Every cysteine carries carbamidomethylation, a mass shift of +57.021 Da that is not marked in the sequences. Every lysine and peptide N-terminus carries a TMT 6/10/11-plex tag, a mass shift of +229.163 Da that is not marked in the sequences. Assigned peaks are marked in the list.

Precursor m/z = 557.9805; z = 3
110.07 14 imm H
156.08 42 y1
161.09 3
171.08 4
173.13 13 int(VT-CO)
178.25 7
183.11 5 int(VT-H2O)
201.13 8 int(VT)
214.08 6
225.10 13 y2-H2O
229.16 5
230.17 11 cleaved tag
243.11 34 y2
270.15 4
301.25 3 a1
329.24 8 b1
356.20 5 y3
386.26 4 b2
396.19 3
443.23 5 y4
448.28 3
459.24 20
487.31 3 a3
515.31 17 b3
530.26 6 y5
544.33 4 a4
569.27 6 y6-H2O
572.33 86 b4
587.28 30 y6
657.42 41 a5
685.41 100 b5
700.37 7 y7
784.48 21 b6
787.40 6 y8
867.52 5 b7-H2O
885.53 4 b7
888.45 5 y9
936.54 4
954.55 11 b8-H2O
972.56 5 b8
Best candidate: VGEGIVTSIGSSLSH, 0.99
PTMs: only the fixed ones
Theoretical neutral mass: 1670.9042 Da
Precursor error: +9.2 ppm
Bond coverage: 14 of 14
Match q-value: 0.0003
Protein match: Flotillin-like protein FloA (floA, B8FYJ9)
Protein positions: 178-192
Taxon: Desulfitobacterium hafniense
Neutral mass: 1670.920 Da
Termini: one end was not made by the enzyme
Order not shown by the fragments: none

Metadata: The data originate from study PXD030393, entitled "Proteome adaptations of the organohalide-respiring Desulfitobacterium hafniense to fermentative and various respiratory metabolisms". organism=Desulfitobacterium hafniense DCB-2. Conditions of this sample: strain: DCB-2; material: cells; extract: OFF-Gel peptide fraction; fraction: 05. Protease used: trypsin. Spectra from Orbitrap Fusion Lumos, fragmentation method HCD.